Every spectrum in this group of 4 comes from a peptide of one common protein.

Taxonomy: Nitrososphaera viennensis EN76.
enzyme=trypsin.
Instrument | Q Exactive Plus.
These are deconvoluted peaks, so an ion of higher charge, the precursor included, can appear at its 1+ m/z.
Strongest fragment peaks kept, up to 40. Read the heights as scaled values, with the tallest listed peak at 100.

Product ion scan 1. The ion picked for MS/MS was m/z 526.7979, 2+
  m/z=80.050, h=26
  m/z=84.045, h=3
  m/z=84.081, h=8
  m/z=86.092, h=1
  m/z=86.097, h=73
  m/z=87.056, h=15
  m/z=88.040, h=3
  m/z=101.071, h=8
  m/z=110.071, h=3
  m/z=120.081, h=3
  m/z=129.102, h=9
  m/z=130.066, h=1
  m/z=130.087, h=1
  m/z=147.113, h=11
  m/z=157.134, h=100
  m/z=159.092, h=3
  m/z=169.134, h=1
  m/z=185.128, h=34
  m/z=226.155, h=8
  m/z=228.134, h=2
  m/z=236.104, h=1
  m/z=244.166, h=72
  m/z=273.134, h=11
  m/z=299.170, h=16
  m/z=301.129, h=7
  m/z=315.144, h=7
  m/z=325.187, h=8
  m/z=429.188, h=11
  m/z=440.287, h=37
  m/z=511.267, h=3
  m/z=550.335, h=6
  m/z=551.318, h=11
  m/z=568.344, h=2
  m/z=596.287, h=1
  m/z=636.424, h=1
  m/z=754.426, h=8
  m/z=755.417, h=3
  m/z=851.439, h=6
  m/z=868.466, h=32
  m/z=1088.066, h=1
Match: ALNWQPVPK 99%
Assigned peaks: 84.045 immonium Q-NH3 | 84.081 immonium K-NH3 | 86.097 immonium L/I | 87.056 immonium N | 101.071 immonium Q | 129.102 y1-H2O+ | 130.087 y1-NH3+ | 147.113 y1+ | 157.134 a2+ | 159.092 immonium W | 185.128 b2+ | 226.155 y2-H2O+ | 228.134 internal LN | 244.166 y2+ | 273.134 internal NW-CO | 299.170 b3+ | 301.129 internal NW | 315.144 internal WQ | 325.187 internal QPV | 429.188 internal NWQ | 440.287 y4+ | 511.267 internal WQPV | 551.318 y5-NH3+ | 568.344 y5+ | 596.287 b5-NH3+ | 754.426 y6+ | 851.439 y7-NH3+ | 868.466 y7+

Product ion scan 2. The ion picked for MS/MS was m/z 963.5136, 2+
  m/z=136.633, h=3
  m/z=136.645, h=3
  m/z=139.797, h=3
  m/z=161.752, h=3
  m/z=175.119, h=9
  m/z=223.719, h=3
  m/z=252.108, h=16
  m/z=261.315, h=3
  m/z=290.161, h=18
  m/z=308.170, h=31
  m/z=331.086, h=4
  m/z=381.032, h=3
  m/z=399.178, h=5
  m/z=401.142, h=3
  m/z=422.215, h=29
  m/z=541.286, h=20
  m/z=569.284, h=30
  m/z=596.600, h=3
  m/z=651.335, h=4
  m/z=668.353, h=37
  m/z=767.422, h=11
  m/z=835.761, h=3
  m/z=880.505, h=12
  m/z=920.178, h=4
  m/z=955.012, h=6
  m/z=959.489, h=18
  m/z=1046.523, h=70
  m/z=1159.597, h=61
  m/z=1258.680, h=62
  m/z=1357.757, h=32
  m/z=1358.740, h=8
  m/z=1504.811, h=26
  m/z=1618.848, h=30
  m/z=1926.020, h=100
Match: GIHNFVVISGGGKELGGER 99%
Assigned peaks: 175.119 y1+ | 252.108 internal HN | 290.161 b3-H2O+ | 308.170 b3+ | 399.178 internal HNF | 422.215 b4+ | 541.286 b11++ | 569.284 b5+ | 651.335 b6-NH3+ | 668.353 b6+ | 767.422 b7+ | 880.505 b8+ | 955.012 precursor-NH3++ | 959.489 y10+ | 1046.523 y11+ | 1159.597 y12+ | 1258.680 y13+ | 1357.757 y14+ | 1504.811 y15+ | 1618.848 y16+ | 1926.020 precursor+

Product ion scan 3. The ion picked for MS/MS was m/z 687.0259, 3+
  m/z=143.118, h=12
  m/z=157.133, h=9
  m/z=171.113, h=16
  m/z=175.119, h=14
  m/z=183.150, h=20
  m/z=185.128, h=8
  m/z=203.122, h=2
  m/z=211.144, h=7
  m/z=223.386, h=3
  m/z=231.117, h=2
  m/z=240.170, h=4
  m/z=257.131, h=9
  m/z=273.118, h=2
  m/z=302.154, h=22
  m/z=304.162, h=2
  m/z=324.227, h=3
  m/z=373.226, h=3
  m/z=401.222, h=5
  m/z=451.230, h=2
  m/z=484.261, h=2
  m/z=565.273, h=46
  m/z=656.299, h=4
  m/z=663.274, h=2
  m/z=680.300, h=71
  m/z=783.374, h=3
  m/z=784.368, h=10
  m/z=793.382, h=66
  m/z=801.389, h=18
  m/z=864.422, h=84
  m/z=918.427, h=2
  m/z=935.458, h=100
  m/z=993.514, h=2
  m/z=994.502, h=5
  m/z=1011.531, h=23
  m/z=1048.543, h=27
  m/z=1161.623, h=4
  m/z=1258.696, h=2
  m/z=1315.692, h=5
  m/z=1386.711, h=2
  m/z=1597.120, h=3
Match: VAMVTNGAGPIIAAIDNFER 99%
Assigned peaks: 143.118 a2+ | 157.133 internal IA-CO | 171.113 b2+ | 175.119 y1+ | 183.150 internal PI-CO | 185.128 internal IA | 203.122 internal MV-CO | 211.144 internal PI | 231.117 internal MV | 273.118 internal TNG | 302.154 b3+ | 304.162 y2+ | 324.227 internal PII | 373.226 a4+ | 401.222 b4+ | 451.230 y3+ | 484.261 b5-H2O+ | 565.273 y4+ | 663.274 y5-NH3+ | 680.300 y5+ | 784.368 b9-NH3+ | 793.382 y6+ | 801.389 b9+ | 864.422 y7+ | 918.427 y8-NH3+ | 935.458 y8+ | 993.514 b11-H2O+ | 994.502 b11-NH3+ | 1011.531 b11+ | 1048.543 y9+ | 1161.623 y10+ | 1315.692 y12+

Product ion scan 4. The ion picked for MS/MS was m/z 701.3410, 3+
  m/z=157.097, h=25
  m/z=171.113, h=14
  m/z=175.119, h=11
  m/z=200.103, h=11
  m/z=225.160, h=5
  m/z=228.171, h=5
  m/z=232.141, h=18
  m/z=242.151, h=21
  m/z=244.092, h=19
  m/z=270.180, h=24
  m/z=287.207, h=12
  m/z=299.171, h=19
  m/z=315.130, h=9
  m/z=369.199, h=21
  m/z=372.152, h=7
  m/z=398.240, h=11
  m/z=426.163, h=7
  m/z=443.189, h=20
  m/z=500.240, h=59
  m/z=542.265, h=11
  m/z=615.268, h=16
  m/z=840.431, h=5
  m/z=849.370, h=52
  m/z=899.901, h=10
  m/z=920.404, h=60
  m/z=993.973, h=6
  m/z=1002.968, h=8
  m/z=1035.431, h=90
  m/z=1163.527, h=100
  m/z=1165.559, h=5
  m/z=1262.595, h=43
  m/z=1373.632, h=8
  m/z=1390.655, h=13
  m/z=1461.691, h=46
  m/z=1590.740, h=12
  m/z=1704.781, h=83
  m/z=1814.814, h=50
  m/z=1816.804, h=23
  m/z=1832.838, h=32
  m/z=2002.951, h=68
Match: VGLQNEAQVKDAFSDMHGR 99%
Assigned peaks: 157.097 b2+ | 171.113 internal GL | 175.119 y1+ | 200.103 internal AQ | 228.171 internal VK | 232.141 y2+ | 242.151 internal LQ | 244.092 internal NE | 270.180 b3+ | 299.171 internal GLQ | 315.130 internal NEA | 369.199 y3+ | 372.152 internal QNE | 398.240 b4+ | 443.189 internal QNEA | 500.240 y4+ | 615.268 y5+ | 849.370 y7+ | 920.404 y8+ | 1035.431 y9+ | 1163.527 y10+ | 1262.595 y11+ | 1373.632 y12-NH3+ | 1390.655 y12+ | 1461.691 y13+ | 1590.740 y14+ | 1704.781 y15+ | 1814.814 y16-H2O+ | 1832.838 y16+ | 2002.951 y18+

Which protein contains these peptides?
CoA-binding protein (NVIE_003120, A0A060HMT2).

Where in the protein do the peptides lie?
VGLQNEAQVKDAFSDMHGR (80-98), GIHNFVVISGGGKELGGER (338-356), ALNWQPVPK (540-548), VAMVTNGAGPIIAAIDNFER (552-571).

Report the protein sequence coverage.
Together they cover 67 out of 707 residues (9%).